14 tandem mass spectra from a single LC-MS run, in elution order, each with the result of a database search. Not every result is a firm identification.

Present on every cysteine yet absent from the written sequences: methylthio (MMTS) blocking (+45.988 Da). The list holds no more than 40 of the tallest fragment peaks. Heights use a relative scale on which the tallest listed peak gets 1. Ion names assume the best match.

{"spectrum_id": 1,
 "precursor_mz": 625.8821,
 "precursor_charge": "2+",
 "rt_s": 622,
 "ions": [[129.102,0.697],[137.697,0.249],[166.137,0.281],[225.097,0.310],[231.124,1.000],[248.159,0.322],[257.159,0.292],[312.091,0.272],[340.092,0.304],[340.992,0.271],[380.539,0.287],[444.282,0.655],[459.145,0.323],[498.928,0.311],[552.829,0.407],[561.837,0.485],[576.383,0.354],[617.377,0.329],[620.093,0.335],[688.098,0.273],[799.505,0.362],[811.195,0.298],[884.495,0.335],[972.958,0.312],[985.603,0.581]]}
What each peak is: 129.102 y1-H2O | 248.159 y2 | 444.282 y4 | 552.829 b10^2 | 561.837 y10^2 | 617.377 precursor-NH3^2 | 799.505 y7 | 985.603 y9
Proposed peptide: KHSVVQKPVTK
Certainty: 95%
Other possibilities: nothing close

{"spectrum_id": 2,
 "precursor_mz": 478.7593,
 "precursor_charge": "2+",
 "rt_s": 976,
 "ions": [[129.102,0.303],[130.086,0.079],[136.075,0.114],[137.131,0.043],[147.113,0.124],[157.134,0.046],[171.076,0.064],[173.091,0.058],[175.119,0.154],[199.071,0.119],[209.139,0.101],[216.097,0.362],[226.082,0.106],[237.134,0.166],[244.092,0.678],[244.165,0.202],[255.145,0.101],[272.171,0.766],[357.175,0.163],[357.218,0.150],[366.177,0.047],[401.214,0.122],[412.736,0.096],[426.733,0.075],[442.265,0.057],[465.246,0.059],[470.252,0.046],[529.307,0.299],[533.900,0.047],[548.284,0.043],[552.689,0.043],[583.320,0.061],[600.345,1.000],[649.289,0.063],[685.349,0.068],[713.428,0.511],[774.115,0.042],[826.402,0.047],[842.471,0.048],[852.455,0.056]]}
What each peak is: 175.119 y1 | 216.097 a2 | 226.082 b2-H2O | 244.092 b2 | 255.145 y2-NH3 | 272.171 y2 | 357.175 b3 | 357.218 y7^2 | 412.736 y8-H2O^2 | 583.320 y6-NH3 | 600.345 y6 | 685.349 b7 | 713.428 y7 | 842.471 y8
Proposed peptide: NELGGTIPR
Certainty: 80%
Other possibilities: nothing close

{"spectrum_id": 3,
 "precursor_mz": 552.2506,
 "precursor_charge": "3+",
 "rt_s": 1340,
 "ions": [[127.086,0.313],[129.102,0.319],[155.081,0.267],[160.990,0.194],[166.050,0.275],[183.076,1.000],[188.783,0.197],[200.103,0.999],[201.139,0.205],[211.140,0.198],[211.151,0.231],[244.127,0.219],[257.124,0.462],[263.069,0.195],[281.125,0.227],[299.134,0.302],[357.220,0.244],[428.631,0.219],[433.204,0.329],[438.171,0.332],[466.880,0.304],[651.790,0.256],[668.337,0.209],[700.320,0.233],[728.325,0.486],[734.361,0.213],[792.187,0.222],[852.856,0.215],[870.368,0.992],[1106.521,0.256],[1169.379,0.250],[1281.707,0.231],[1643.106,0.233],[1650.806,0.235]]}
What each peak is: none made
Proposed peptide: unknown

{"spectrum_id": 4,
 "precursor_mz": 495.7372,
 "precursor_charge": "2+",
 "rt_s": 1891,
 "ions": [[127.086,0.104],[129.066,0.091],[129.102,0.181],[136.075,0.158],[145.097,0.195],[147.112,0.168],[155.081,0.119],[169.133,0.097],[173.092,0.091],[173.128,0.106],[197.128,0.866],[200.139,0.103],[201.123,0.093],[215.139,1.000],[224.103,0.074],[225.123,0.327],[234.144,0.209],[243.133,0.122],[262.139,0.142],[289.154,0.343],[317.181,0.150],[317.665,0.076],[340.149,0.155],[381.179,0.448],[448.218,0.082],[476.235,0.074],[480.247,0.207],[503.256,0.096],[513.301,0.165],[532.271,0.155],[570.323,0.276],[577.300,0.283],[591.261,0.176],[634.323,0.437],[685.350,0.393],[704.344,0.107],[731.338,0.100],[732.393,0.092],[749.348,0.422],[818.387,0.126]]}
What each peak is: 129.102 y1-H2O | 145.097 a2 | 147.112 y1 | 155.081 b2-H2O | 173.092 b2 | 262.139 y2 | 476.235 y4 | 591.261 y5 | 704.344 y6 | 818.387 y7
Proposed peptide: ATNIDDVDK
Certainty: 90%
Other possibilities: nothing close

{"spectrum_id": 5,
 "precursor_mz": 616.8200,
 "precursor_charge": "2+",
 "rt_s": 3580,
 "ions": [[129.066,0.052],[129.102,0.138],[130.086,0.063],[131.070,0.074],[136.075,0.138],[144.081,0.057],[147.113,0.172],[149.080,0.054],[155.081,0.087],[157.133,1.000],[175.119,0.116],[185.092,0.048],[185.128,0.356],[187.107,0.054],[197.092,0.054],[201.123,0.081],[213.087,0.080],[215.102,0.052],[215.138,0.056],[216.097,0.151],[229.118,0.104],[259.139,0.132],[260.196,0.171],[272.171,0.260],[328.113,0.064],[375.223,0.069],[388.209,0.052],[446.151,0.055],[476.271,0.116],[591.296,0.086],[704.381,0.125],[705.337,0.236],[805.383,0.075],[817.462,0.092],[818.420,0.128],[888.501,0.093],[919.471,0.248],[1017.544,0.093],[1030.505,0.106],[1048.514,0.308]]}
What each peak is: 129.102 y1-H2O | 130.086 y1-NH3 | 147.113 y1 | 157.133 a2 | 185.128 b2 | 201.123 internal DL-CO | 215.138 internal TL | 229.118 internal DL | 260.196 y2 | 375.223 y3 | 446.151 internal NDTD | 476.271 y4 | 591.296 y5 | 705.337 y6 | 818.420 y7 | 919.471 y8 | 1030.505 y9-H2O | 1048.514 y9
Proposed peptide: AIETLNDTDLK
Certainty: 99%
Other possibilities: nothing close
Probable second peptide in the scan: TNEALSEEVLK [z=2] - 216.097 b2 | 704.381 y6 | 817.462 y7 | 888.501 y8 | 1017.544 y9

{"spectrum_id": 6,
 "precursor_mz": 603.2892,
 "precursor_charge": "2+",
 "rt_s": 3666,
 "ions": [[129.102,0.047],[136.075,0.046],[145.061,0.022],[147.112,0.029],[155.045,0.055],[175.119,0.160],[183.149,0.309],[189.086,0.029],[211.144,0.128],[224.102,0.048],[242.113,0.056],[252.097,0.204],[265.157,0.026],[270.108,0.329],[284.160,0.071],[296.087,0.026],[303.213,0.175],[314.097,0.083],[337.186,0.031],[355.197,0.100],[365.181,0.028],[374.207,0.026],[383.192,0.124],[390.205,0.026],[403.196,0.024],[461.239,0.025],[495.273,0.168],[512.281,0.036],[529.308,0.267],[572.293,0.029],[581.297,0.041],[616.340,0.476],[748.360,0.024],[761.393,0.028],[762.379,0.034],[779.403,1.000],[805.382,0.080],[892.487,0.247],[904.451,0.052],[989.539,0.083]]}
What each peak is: none made
Proposed peptide: unknown

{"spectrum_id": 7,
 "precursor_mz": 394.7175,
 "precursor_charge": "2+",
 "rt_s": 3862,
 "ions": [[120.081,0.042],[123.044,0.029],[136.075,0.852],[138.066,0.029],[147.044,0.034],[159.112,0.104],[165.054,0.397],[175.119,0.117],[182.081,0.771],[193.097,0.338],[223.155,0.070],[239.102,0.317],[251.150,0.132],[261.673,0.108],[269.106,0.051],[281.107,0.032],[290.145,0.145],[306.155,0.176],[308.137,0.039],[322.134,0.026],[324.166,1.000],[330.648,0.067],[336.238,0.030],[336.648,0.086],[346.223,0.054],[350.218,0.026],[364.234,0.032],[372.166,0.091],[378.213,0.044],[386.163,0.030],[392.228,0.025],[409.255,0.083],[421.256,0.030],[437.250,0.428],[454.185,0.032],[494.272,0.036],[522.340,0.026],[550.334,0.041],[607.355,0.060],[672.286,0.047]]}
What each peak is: none made
Proposed peptide: unknown

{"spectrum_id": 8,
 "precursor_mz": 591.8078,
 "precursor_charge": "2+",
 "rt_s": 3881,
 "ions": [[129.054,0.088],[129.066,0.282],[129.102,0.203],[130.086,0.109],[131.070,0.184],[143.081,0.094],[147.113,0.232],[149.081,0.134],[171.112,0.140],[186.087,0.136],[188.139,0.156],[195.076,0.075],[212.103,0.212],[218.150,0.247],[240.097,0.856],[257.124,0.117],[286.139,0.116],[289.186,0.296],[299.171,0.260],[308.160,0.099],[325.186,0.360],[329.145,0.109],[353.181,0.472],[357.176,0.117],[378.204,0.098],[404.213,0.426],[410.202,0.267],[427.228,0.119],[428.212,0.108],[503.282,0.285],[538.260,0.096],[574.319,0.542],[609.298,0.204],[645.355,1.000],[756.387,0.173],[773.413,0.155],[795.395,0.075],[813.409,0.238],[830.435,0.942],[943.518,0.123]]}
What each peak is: none made
Proposed peptide: not identified

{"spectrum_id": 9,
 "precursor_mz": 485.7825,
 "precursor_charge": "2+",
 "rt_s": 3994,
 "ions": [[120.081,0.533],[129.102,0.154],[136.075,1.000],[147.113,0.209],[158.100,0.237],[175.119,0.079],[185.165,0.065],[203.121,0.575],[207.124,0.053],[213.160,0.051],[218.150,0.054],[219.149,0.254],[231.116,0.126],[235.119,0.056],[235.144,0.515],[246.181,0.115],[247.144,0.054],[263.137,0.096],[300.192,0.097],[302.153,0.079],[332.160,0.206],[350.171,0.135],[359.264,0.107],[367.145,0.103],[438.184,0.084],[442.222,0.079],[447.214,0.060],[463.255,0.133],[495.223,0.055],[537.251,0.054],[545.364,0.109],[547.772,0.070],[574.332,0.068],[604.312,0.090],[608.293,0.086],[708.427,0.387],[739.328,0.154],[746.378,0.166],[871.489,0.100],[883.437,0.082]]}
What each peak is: 129.102 y1-H2O | 136.075 immonium Y | 147.113 y1 | 235.144 a2 | 246.181 y2 | 263.137 b2 | 300.192 internal SVL | 332.160 internal YSV-H2O | 350.171 internal YSV | 359.264 y3 | 463.255 internal YSVL | 495.223 b4-H2O | 545.364 y5 | 708.427 y6 | 871.489 y7
Proposed peptide: VYYSVLVK
Certainty: 95%
Other possibilities: nothing close

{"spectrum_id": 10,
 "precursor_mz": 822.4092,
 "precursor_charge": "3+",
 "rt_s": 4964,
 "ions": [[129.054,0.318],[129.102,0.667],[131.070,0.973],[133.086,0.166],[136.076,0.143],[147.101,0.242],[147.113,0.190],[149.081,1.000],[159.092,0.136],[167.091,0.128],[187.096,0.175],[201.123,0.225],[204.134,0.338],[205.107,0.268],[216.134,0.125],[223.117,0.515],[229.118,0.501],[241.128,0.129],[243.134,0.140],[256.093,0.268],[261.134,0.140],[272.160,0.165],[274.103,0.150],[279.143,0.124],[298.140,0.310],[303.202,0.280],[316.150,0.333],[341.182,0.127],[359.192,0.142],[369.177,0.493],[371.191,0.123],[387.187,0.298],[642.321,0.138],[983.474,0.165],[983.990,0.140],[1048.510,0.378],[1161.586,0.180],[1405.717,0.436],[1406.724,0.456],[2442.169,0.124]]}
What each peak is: 129.102 y1-H2O | 147.113 y1 | 201.123 a2 | 204.134 y2 | 229.118 b2 | 256.093 internal DSA-H2O | 272.160 internal SAI | 274.103 internal DSA | 298.140 b3-H2O | 303.202 y3 | 316.150 b3 | 359.192 a4 | 369.177 b4-H2O | 387.187 b4 | 983.474 y18^2 | 1048.510 y10 | 1161.586 y11 | 1405.717 y13 | 1406.724 y13 iso1
Proposed peptide: IDSAIEESSKPFISGQQDVMVGK
Certainty: 90%
Other possibilities: nothing close

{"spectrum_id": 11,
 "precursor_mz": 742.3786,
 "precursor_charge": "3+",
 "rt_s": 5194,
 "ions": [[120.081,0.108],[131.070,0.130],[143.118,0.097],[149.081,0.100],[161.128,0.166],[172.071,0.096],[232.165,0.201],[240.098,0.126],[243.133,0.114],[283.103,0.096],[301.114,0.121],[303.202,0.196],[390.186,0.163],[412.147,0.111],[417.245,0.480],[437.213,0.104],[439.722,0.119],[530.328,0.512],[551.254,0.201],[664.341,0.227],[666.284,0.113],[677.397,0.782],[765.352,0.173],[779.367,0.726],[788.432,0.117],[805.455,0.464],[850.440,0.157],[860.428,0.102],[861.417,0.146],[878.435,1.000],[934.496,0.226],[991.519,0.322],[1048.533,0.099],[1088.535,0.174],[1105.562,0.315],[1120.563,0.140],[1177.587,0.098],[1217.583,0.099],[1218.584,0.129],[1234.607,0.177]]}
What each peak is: 439.722 b8^2 | 666.284 b6 | 765.352 b7 | 850.440 a8 | 860.428 b8-H2O | 861.417 b8-NH3 | 878.435 b8 | 991.519 y18^2 | 1048.533 b10 | 1177.587 y10
Proposed peptide: QDHVDAVLGLM[Oxidation]DRLGHPAHK
Certainty: 70%
Other possibilities: nothing close

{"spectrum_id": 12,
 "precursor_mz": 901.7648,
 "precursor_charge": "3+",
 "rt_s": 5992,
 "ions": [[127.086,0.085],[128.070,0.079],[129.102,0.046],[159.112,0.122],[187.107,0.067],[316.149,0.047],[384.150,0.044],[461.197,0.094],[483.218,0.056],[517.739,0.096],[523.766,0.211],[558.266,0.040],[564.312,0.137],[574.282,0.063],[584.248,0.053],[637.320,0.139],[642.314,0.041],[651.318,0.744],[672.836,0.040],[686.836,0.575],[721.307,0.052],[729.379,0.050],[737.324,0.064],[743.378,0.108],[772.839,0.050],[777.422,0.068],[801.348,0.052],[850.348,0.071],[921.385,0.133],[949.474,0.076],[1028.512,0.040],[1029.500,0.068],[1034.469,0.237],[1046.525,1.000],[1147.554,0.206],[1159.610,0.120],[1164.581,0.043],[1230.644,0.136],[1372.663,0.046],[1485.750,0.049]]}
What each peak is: none made
Proposed peptide: not identified

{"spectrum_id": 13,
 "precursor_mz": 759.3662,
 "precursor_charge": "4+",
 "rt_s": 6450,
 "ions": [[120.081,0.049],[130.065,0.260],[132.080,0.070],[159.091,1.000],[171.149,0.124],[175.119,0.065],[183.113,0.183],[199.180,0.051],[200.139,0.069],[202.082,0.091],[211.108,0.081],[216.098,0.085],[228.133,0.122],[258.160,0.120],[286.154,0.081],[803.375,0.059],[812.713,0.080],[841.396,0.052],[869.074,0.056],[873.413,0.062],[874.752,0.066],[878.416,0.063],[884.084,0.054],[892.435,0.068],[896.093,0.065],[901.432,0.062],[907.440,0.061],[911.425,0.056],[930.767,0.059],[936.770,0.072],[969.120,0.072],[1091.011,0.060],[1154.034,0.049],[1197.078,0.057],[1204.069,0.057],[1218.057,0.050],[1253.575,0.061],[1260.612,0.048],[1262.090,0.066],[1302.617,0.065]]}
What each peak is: none made
Proposed peptide: unknown

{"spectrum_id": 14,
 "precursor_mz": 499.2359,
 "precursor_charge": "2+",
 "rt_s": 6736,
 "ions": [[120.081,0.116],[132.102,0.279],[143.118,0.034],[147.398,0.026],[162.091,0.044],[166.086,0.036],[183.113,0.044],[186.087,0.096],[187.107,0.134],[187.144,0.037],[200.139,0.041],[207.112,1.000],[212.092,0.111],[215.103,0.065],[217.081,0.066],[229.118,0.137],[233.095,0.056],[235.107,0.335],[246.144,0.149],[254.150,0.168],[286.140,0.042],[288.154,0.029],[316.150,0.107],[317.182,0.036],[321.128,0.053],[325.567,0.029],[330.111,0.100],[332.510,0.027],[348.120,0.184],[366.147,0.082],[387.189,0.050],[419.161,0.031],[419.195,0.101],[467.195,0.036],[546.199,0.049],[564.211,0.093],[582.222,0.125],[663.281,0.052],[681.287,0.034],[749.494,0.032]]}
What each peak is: none made
Proposed peptide: no reliable match

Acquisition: Sample species: Marchantia polymorpha. The proteins underwent trypsin digestion. Recorded with HCD fragmentation (instrument: Orbitrap Exploris 480).